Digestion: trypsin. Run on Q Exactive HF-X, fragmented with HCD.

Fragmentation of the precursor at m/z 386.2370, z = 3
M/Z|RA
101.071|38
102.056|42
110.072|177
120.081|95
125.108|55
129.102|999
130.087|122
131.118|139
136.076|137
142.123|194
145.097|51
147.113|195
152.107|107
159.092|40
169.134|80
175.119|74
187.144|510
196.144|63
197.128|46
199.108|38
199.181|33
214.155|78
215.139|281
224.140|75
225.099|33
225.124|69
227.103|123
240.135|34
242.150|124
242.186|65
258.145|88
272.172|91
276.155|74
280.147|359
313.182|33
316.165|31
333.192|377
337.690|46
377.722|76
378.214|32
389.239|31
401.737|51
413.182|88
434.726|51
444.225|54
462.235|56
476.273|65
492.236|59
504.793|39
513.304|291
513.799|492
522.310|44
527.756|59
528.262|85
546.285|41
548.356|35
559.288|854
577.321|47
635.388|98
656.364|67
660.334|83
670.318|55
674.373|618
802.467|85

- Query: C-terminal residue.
  The residue is lysine (K).

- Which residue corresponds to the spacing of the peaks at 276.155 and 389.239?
  Measured gap 113.084 versus residue mass 113.084: a match to leucine or isoleucine (L/I).

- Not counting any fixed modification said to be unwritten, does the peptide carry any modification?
  No reportable modification.

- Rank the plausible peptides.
  1) IQLKPTSIEK | 99%

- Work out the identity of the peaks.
  101.071 Imm-Q, 102.056 Imm-E, 129.102 y(1)-H2O, 130.087 y(1)-NH3, 147.113 y(1), 214.155 a(2), 224.140 b(2)-H2O, 225.124 b(2)-NH3, 242.150 b(2), 258.145 y(2)-H2O, 276.155 y(2), 337.690 y(6)++, 389.239 y(3), 401.737 y(7)++, 476.273 y(4), 513.304 y(9)-H2O++, 513.799 y(9)-NH3++, 522.310 y(9)++, 577.321 y(5), 656.364 y(6)-H2O, 674.373 y(6), 802.467 y(7)

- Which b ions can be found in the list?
  b2.

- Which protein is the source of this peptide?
  Mannose-1-phosphate guanylyltransferase catalytic subunit beta (Gmppb, Q8BTZ7), residues 186 to 195.

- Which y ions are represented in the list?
  y1, y2, y3, y4, y5, y6, y7 and y9.

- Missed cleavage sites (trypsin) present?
  No site was missed.